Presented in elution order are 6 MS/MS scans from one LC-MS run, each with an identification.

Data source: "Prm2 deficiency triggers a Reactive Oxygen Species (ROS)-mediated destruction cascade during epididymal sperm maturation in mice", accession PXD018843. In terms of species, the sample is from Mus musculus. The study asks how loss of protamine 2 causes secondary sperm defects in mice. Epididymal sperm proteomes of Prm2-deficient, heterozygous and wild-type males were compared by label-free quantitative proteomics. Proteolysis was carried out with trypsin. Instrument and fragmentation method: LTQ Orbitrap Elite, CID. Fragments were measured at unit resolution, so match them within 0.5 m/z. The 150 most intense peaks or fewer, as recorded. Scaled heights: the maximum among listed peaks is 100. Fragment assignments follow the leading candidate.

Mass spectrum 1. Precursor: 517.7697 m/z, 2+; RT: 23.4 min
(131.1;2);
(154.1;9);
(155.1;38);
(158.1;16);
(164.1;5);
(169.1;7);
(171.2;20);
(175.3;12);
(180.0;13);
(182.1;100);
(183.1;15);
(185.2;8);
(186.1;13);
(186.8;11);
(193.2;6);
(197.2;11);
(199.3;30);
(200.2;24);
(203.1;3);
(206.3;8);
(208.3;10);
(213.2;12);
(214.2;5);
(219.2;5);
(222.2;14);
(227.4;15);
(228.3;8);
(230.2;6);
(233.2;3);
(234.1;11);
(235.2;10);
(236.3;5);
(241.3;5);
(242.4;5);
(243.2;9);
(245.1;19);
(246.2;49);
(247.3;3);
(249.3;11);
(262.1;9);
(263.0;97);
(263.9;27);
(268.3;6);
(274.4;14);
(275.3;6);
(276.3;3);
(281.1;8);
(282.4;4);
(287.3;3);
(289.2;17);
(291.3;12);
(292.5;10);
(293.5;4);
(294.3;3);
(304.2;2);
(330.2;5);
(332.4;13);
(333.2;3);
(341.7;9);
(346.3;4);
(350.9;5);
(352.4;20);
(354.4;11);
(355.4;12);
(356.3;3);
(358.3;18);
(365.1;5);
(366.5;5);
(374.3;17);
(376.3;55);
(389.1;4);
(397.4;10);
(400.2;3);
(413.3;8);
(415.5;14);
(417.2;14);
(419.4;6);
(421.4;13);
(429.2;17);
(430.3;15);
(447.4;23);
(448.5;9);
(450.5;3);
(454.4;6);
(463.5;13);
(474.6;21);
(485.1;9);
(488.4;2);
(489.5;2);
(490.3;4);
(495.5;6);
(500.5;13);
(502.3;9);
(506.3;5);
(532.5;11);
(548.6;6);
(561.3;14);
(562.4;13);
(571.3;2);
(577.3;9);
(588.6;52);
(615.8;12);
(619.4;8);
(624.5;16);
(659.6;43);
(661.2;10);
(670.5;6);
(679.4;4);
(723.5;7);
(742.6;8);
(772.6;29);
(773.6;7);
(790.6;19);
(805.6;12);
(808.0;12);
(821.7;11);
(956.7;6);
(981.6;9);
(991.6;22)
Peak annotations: [(175.3, "y1 +R"), (246.2, "y2 +A"), (374.3, "y3 +Q"), (588.6, "y5 +TI"), (659.6, "y6 +A"), (772.6, "y7 +L"), (263.0, "b2 +DM[Oxidation]"), (376.3, "b3 +L"), (447.4, "b4 +A"), (571.3, "y5-NH3"), (245.1, "b2-H2O"), (358.3, "b3-H2O"), (448.5, "b4 13C"), (773.6, "y7 13C")]
What it could be:
#1 DM[Oxidation]LATIQAR (prob. 99%)
Monoisotopic mass: 1033.5226 Da | Error: +2.1 ppm

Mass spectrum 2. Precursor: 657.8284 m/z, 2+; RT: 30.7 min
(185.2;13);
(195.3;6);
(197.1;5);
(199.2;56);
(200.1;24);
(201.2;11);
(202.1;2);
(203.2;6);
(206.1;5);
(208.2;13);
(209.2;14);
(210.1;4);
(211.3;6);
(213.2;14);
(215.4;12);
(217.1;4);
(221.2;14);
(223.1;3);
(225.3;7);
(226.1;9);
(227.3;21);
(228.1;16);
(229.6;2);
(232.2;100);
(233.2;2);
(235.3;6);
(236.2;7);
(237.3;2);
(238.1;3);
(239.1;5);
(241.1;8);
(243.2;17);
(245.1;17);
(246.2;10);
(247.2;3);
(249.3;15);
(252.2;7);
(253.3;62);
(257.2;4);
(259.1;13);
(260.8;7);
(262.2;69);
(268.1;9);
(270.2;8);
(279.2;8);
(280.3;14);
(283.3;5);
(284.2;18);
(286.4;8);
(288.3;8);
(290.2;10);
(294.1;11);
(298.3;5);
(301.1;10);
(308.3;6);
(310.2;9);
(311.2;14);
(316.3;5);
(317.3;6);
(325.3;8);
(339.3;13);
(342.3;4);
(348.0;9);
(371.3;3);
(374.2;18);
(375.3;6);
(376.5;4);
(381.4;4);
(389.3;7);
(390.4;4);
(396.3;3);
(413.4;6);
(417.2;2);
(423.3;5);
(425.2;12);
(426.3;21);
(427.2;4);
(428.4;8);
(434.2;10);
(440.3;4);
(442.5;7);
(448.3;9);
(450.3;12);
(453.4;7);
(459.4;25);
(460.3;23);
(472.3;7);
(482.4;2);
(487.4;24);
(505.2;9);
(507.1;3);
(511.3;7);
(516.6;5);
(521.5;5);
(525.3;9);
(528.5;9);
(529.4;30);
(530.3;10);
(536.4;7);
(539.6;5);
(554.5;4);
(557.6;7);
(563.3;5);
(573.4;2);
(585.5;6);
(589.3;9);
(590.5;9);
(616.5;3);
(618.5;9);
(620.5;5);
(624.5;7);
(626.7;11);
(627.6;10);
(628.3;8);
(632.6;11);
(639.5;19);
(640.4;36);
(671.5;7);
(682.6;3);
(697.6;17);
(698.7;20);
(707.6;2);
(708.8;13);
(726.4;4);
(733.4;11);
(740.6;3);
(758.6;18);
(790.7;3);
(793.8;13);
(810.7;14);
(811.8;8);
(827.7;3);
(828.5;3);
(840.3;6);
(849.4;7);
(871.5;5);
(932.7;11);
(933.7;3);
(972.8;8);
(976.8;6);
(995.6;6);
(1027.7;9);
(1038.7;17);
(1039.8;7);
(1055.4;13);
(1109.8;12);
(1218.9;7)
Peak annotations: [(426.3, "y3 +NHR"), (525.3, "y4 +V"), (697.6, "y6 +AT"), (810.7, "y7 +L"), (1038.7, "y9 +DI"), (505.2, "b4"), (618.5, "b5 +L"), (259.1, "b2-H2O"), (374.2, "b3-H2O"), (871.5, "b8-H2O"), (249.3, "a2"), (375.3, "b3-H2O 13C"), (427.2, "y3 13C"), (811.8, "y7 13C"), (1039.8, "y9 13C")]
What it could be:
#1 EM[Oxidation]DILATVNHR (prob. 90%)
Monoisotopic mass: 1313.6398 Da | Error: +1.9 ppm

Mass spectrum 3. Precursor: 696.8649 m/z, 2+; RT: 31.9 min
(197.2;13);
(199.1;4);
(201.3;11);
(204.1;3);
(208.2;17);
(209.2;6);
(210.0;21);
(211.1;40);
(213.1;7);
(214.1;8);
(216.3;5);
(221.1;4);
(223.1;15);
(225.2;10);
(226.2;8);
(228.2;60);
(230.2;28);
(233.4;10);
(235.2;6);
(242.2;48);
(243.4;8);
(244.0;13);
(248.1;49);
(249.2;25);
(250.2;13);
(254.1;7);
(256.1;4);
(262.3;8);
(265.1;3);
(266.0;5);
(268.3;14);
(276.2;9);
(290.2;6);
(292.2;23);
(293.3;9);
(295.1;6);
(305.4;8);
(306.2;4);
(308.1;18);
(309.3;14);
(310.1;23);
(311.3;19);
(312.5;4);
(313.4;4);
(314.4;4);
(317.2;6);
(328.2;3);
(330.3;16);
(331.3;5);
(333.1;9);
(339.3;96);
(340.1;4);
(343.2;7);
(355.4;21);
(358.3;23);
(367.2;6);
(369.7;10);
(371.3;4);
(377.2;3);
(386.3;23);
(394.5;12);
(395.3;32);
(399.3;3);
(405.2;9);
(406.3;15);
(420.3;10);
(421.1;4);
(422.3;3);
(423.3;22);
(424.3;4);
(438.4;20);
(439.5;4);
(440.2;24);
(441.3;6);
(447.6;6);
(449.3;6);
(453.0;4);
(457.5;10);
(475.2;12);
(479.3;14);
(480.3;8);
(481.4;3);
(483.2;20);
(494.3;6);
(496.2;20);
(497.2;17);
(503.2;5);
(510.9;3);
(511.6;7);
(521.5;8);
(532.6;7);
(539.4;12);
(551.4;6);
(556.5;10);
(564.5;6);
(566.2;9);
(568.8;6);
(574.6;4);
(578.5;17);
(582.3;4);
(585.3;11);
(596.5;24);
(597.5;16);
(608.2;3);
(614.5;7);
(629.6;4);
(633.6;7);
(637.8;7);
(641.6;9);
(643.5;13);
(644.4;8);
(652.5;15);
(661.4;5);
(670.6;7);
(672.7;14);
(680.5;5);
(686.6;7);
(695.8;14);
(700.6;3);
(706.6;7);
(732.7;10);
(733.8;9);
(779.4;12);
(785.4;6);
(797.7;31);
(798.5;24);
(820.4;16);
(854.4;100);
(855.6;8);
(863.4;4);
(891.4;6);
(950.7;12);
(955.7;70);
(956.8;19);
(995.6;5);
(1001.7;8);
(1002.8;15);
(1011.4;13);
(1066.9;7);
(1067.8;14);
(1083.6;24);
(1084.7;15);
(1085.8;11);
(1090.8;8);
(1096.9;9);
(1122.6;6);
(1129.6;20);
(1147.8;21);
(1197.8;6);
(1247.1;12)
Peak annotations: [(248.1, "y2 +TK"), (395.3, "y3 +M[Oxidation]"), (496.2, "y4 +T"), (643.5, "y5 +F"), (797.7, "y7 +PG"), (854.4, "y8 +G"), (955.7, "y9 +T"), (1083.6, "y10 +Q"), (197.2, "b2 +VP"), (310.1, "b3 +L"), (438.4, "b4 +Q"), (539.4, "b5 +T"), (596.5, "b6 +G"), (377.2, "y3-H2O"), (479.3, "y4-NH3"), (292.2, "b3-H2O"), (420.3, "b4-H2O"), (521.5, "b5-H2O"), (578.5, "b6-H2O"), (439.5, "b4 13C"), (956.8, "y9 13C"), (1084.7, "y10 13C")]
What it could be:
#1 VPLQTGPGFTM[Oxidation]TK (prob. 99%)
Monoisotopic mass: 1391.7119 Da | Error: +2.4 ppm

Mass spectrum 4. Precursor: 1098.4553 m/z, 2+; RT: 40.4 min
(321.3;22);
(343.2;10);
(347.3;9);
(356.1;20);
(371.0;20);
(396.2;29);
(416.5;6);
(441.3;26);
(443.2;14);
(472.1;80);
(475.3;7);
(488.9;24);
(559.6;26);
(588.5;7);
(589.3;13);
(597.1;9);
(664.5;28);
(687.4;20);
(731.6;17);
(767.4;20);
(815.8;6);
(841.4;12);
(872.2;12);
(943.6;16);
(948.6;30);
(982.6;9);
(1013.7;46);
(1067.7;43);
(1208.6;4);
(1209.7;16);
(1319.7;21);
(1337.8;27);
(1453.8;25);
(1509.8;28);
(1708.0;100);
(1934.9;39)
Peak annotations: [(343.2, "y3 +VPK"), (472.1, "y4 +E"), (982.6, "y8"), (1208.6, "y10 +PE"), (1337.8, "y11 +E"), (1509.8, "y13 +GD"), (1708.0, "y15 +PT"), (687.4, "b6"), (1319.7, "y11-H2O"), (841.4, "b8-H2O"), (1067.7, "b10-H2O"), (1934.9, "b17-H2O")]
What it could be:
#1 DM[Oxidation]PEPTGDEPEDTM[Oxidation]FEVPK (prob. 90%)
Monoisotopic mass: 2194.8922 Da | Error: +1.7 ppm

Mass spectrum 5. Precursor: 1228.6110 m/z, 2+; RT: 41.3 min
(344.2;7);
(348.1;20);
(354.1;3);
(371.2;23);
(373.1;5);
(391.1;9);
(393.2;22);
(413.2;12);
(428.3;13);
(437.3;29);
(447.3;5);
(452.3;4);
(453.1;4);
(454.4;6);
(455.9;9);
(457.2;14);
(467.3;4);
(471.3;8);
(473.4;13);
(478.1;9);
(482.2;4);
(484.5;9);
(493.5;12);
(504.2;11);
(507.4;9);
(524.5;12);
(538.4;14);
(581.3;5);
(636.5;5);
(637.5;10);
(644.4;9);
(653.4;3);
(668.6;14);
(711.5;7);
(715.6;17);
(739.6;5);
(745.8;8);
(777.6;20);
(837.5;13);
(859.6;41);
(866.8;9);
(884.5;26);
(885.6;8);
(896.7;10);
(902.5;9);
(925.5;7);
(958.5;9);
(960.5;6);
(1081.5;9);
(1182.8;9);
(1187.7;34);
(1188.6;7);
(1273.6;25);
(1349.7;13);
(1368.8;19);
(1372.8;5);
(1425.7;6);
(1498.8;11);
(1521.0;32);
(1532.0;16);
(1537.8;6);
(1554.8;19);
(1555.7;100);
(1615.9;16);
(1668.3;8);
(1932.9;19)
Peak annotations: [(393.2, "y3 +AFR"), (507.4, "y4 +N"), (644.4, "y5 +H"), (859.6, "y7 +NT"), (958.5, "y8 +V"), (1554.8, "y13"), (457.2, "b4"), (902.5, "b8"), (1498.8, "b13"), (1537.8, "y13-NH3"), (884.5, "b8-H2O"), (1932.9, "b17-NH3"), (885.6, "b8-H2O 13C")]
What it could be:
#1 LITESQTEPQEEIVNTHNAFR (prob. 90%)
Monoisotopic mass: 2455.1979 Da | Error: +3.9 ppm

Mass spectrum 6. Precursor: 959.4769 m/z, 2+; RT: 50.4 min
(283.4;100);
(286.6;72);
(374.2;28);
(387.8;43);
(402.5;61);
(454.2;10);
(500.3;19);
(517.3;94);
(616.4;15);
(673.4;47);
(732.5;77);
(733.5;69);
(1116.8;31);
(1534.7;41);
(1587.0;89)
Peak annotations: [(517.3, "y4"), (616.4, "y5 +V"), (673.4, "y6 +G"), (500.3, "b5"), (1116.8, "b11")]
What it could be:
#1 ITGLDPAGPM[Oxidation]FEGVDINR (prob. 90%)
Monoisotopic mass: 1916.9302 Da | Error: +4.7 ppm